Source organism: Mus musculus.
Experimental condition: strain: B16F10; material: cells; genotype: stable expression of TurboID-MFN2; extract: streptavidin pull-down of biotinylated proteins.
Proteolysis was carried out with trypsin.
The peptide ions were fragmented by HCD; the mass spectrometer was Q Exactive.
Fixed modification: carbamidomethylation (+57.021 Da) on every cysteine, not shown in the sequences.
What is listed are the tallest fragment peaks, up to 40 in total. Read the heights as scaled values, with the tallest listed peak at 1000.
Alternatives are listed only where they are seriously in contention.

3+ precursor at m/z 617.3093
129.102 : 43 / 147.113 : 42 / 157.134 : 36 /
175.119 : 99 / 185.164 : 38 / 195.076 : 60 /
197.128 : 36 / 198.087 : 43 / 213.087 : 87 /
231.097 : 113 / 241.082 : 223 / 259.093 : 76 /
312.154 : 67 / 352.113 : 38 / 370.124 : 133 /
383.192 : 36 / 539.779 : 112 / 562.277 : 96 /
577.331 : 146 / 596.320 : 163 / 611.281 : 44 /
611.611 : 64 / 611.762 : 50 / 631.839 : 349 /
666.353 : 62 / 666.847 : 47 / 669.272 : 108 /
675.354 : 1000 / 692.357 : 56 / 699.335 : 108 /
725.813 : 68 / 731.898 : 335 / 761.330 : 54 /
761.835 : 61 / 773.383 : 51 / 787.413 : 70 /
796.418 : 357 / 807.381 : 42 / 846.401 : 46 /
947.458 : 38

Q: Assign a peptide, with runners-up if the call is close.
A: {"EEELSAIRTEN[Deamidated]STLTR": "99%"}

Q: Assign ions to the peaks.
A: 175.12 [y1] | 577.33 [y5] | 692.36 [y6] | 539.78 [y9++] | 596.32 [y10++] | 631.84 [y11++] | 675.35 [y12++] | 731.90 [y13++] | 796.42 [y14++] | 259.09 [b2] | 666.35 [y12-H2O++] | 666.85 [y12-NH3++] | 787.41 [y14-H2O++] | 241.08 [b2-H2O] | 370.12 [b3-H2O] | 231.10 [a2]

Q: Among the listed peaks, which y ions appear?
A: y1, y5, y6, y9, y10, y11, y12, y13 and y14.

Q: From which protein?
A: Kinectin (Ktn1, Q61595), residues 765 to 780.